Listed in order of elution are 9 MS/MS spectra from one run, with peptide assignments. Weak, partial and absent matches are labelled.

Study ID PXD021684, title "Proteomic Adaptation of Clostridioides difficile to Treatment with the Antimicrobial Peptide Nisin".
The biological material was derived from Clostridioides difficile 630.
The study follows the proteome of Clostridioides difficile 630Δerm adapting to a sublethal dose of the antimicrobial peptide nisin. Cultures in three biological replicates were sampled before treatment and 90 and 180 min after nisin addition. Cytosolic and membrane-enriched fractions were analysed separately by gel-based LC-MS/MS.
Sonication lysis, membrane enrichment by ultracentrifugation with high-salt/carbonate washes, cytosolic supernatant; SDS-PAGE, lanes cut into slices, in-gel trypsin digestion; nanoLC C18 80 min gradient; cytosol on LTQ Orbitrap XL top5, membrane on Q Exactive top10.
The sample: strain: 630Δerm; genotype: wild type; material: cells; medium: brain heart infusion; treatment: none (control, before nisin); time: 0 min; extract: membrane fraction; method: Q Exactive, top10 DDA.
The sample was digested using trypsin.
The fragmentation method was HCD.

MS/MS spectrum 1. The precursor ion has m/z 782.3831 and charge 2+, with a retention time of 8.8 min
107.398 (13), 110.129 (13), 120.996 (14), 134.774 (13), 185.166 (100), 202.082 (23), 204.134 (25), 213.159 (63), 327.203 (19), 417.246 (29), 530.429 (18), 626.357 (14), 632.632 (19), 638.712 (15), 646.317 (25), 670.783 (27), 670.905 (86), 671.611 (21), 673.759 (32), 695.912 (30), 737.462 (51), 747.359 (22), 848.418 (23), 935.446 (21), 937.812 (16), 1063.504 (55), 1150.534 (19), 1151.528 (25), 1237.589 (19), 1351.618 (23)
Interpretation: VINSSGASTTGGN[Deamidated]NVGK (fairly confident)
PTMs: deamidation on N13
Calculated monoisotopic mass: 1562.7536 Da
Bond coverage: 10 of 16
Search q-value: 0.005
Order taken from the database: V1-I2, G6-A7, G11-N13, N14-V15, G16-K17
Assigned peaks:
185.166 a2
213.159 b2
1063.504 y12
417.246 y4
1151.528 y13 M+1
646.317 y7
204.134 y2
1351.618 y15
202.082 internal NS
848.418 y9
747.359 y8
935.446 y10
327.203 b3
1150.534 y13
1237.589 y14

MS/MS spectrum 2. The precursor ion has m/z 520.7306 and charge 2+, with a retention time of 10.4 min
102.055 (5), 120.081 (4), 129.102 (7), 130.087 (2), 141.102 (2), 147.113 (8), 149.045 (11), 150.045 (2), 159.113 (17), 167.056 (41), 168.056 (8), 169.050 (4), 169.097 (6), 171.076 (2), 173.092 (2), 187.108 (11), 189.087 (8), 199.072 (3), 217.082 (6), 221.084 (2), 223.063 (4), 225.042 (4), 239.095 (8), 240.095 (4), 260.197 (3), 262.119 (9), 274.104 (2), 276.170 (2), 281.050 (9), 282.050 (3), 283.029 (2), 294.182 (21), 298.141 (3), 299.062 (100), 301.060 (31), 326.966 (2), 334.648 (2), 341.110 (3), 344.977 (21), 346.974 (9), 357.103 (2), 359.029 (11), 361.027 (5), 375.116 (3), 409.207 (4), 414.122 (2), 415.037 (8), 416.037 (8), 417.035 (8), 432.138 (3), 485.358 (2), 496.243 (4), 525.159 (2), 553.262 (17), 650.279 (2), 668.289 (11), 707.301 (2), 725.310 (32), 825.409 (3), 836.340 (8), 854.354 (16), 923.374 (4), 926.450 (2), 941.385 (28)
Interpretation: VSEGN[Deamidated]GSDFK (confident)
PTMs: deamidation on N5
Calculated monoisotopic mass: 1039.4458 Da
Bond coverage: 9 of 9
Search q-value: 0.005
Order taken from the database: none
Assigned peaks:
725.310 y7
941.385 y9
294.182 y2
553.262 y5
159.113 a2
854.354 y8
187.108 b2
668.289 y6
147.113 y1
836.340 y8-H2O
129.102 y1-H2O
169.097 b2-H2O
102.055 Imm-E
923.374 y9-H2O
409.207 y3
120.081 Imm-F
496.243 y4
298.141 b3-H2O
375.116 internal N[Deamidated]GSD
130.087 y1-NH3
707.301 y7-H2O
650.279 y6-H2O
276.170 y2-H2O
274.104 internal SEG
334.648 y6²⁺

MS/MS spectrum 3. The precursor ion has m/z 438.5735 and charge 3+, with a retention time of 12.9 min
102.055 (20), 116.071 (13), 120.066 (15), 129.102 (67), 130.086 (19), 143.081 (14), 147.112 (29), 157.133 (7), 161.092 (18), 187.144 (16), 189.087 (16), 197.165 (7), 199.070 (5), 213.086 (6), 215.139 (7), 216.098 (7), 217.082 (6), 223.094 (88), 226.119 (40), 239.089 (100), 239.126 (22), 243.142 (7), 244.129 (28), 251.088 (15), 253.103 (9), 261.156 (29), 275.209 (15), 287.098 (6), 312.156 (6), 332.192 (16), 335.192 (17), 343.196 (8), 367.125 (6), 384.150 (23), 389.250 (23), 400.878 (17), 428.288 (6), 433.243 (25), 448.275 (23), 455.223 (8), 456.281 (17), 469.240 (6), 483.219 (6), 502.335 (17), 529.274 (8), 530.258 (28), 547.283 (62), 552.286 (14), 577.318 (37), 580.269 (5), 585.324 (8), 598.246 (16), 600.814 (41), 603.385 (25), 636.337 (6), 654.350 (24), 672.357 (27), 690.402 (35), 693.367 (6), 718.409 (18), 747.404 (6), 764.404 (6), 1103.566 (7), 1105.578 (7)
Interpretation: IPN[Deamidated]GNVDTINKK (fairly confident); IPNGN[Deamidated]VDTINKK (doubtful)
Same sequence; the site is what is uncertain.
PTMs: deamidation on N3
Calculated monoisotopic mass: 1312.6987 Da
Bond coverage: 8 of 11
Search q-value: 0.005
Order taken from the database: N3-V6
Assigned peaks for the first candidate:
129.102 y1-H2O
600.814 y11²⁺
147.112 y1
603.385 y5
389.250 y3
130.086 y1-NH3
718.409 y6
400.878 y11³⁺
502.335 y4
275.209 y2
552.286 y10²⁺
1103.566 y10

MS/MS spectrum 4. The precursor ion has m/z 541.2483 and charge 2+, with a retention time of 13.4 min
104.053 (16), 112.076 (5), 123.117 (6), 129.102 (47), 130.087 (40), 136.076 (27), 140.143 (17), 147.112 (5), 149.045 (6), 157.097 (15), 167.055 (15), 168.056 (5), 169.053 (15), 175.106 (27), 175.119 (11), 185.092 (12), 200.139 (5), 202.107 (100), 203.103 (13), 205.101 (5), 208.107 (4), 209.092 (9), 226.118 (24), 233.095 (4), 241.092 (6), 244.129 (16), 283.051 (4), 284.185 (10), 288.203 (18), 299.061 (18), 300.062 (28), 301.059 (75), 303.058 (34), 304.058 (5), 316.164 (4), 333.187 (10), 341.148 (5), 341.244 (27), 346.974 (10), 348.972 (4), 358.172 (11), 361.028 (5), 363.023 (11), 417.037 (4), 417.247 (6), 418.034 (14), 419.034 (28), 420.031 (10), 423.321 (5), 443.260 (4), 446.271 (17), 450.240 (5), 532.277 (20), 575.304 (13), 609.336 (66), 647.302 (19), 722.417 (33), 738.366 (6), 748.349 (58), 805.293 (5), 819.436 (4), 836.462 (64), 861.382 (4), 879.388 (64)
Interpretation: TTMTDDEIR (fairly confident)
PTMs: none
Calculated monoisotopic mass: 1080.4757 Da
Bond coverage: 7 of 8
Order taken from the database: none
Assigned peaks:
879.388 y7
748.349 y6
175.106 a2
532.277 y4
647.302 y5
288.203 y2
104.053 Imm-M
203.103 b2
185.092 b2-H2O
175.119 y1
417.247 y3
861.382 y7-H2O

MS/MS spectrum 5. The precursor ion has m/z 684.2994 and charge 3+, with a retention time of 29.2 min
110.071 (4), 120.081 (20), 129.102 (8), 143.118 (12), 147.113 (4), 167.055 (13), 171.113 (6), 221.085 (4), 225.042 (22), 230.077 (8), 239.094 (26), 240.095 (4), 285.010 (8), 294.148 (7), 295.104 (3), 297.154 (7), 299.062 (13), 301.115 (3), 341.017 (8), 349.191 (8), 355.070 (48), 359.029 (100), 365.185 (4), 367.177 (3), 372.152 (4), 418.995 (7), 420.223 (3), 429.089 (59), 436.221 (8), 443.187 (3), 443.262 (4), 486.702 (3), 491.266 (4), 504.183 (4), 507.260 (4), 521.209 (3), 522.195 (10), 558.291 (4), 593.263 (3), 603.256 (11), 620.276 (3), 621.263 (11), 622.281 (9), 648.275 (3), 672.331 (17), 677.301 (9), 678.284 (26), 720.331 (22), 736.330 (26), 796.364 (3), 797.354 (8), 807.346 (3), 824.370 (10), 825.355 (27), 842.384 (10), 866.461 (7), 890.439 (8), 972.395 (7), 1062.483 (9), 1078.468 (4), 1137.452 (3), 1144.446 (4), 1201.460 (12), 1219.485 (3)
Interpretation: ENGHTVGFMGDGINDAAAM[Oxidation]K (leaning); ENGHTVGFM[Oxidation]GDGINDAAAMK (doubtful)
Same sequence; the site is what is uncertain.
Assigned peaks for the first candidate:
825.355 b8-NH3
736.330 y7
678.284 b7-NH3
120.081 Imm-F
672.331 y7-CH4SO
621.263 b6-NH3
824.370 b8-H2O
842.384 b8
522.195 b5-NH3
677.301 b7-H2O
622.281 y6
436.221 y4
129.102 y1-H2O
230.077 internal GDG
294.148 y2
372.152 internal NDAA
110.071 Imm-H
147.113 y1
507.260 y5
558.291 y6-CH4SO
1078.468 y11
365.185 y3
443.262 y5-CH4SO
521.209 b5-H2O
620.276 b6-H2O
301.115 b3

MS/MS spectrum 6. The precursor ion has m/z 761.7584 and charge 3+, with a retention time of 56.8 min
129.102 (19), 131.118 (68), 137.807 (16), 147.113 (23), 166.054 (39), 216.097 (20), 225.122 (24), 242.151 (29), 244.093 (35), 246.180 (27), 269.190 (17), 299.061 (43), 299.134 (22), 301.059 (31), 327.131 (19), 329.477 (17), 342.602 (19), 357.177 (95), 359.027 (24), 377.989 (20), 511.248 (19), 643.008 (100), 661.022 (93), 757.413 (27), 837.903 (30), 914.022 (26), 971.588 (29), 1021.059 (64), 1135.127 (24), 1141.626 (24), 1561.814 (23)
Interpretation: LQDVSLINEDAIKEAGGIAVVK at M+1 (fairly confident)
PTMs: none
Calculated monoisotopic mass: 2281.2529 Da
Bond coverage: 7 of 21
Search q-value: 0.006
Order taken from the database: L1-Q2, S5-I7, N8-I12, K13-V20
Assigned peaks:
357.177 b3
1021.059 y20²⁺
971.588 y10
242.151 b2
757.413 y15²⁺
246.180 y2
914.022 y18²⁺
1141.626 p²⁺
225.122 b2-NH3
147.113 y1
129.102 y1-H2O

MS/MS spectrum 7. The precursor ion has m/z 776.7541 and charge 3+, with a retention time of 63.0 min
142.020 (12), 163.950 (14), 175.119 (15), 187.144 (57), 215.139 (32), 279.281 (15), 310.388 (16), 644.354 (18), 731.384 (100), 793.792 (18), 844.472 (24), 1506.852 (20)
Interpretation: TIVVATLSPETEELISNNLQR at M+1 (fairly confident)
PTMs: none
Calculated monoisotopic mass: 2326.2380 Da
Bond coverage: 5 of 20
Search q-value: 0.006
Order taken from the database: T1-I2, V3-L14, N17-Q20
Assigned peaks:
731.384 y6
187.144 a2
215.139 b2
844.472 y7
644.354 y5
175.119 y1

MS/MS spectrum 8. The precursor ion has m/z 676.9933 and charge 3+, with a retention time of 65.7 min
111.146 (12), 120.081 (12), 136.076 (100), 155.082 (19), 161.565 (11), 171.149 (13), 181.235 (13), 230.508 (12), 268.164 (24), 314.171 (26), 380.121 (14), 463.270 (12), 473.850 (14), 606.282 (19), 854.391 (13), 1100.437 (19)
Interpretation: VVDLPGIYAMDTFSNEEK at M+1 (tentative)
Assigned peaks:
136.076 Imm-Y
314.171 b3
268.164 internal LPG
1100.437 y9
606.282 y5
155.082 internal PG
171.149 a2
854.391 y7
120.081 Imm-F

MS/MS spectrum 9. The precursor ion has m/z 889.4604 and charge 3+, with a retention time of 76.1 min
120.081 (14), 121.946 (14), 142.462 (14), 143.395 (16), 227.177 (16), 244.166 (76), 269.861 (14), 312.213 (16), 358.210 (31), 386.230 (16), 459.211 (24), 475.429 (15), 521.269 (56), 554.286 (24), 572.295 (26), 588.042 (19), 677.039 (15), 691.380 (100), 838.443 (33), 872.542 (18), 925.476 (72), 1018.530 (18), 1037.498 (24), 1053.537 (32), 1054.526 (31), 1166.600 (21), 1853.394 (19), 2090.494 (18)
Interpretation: LSEELIQTEDEVLLQSFGLYNPK at M+1 (fairly confident)
PTMs: none
Calculated monoisotopic mass: 2664.3534 Da
Bond coverage: 10 of 22
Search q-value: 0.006
Order taken from the database: L1-E4, I6-L13, G18-L19, P22-K23
Assigned peaks:
691.380 y6
244.166 y2
925.476 y8
521.269 y4
838.443 y7
1053.537 y9
358.210 y3
572.295 b5
459.211 b4
554.286 b5-H2O
1166.600 y10
227.177 internal LI
120.081 Imm-F